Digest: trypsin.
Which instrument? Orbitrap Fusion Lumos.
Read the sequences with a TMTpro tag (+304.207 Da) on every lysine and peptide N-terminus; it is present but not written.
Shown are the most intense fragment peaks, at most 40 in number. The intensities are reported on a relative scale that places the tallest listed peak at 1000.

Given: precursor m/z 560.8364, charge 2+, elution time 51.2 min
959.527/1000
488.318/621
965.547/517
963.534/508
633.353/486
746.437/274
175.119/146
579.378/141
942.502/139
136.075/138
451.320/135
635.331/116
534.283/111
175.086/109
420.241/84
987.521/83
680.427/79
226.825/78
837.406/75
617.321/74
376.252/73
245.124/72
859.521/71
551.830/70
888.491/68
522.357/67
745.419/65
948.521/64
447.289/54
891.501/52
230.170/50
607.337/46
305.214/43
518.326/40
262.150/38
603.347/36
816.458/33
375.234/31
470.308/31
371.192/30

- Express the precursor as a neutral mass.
  By the relation M = (m/z − 1.00728) × 2, M is 1119.658 Da.

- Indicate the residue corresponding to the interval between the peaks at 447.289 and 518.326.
  Difference 71.037, in line with alanine (A) (residue mass 71.037).

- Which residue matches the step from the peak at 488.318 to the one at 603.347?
  A difference of 115.029 is observed; it matches aspartate (D), residue mass 115.027.

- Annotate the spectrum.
  m/z 175.119: y1
m/z 245.124: y2-NH3
m/z 262.150: y2
m/z 305.214: intact tag
m/z 371.192: internal AADL
m/z 375.234: y3
m/z 376.252: b1
m/z 447.289: b2
m/z 470.308: y4-H2O
m/z 488.318: y4
m/z 518.326: b3
m/z 551.830: parent-H2O++
m/z 603.347: y5
m/z 633.353: b4
m/z 745.419: y7
m/z 746.437: b5
m/z 859.521: b6

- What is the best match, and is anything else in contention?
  {"AAADLISR": "firm, 99%"}